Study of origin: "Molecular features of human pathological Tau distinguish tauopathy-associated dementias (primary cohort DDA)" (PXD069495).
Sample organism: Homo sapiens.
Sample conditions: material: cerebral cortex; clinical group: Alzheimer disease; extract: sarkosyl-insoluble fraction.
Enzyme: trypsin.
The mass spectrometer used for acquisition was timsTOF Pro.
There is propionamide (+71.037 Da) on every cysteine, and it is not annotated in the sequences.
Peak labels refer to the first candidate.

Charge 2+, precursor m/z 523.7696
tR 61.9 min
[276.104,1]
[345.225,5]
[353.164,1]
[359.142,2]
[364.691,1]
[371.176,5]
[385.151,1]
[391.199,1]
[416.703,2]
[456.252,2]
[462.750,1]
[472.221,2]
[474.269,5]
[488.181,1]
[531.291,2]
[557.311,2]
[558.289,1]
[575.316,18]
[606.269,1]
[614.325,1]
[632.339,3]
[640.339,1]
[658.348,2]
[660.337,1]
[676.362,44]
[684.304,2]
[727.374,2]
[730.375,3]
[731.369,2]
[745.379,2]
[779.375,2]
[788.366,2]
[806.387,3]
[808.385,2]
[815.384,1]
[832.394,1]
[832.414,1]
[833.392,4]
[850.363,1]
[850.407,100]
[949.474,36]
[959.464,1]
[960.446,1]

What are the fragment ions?
y3+ (345.225); y4+ (474.269); y5+ (575.316); y6+ (676.362); y7+ (850.407); y8+ (949.474); b3+ (371.176); b4+ (472.221); b7+ (815.384); y4-H2O+ (456.252); y5-H2O+ (557.311); y5-NH3+ (558.289); y6-H2O+ (658.348); y7-H2O+ (832.394); y7-NH3+ (833.392); y7-H2O++ (416.703); b3-H2O+ (353.164); b6-H2O+ (684.304)

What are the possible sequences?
{"PVCTTELGR": 0.99}

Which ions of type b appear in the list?
b3, b4 and b7.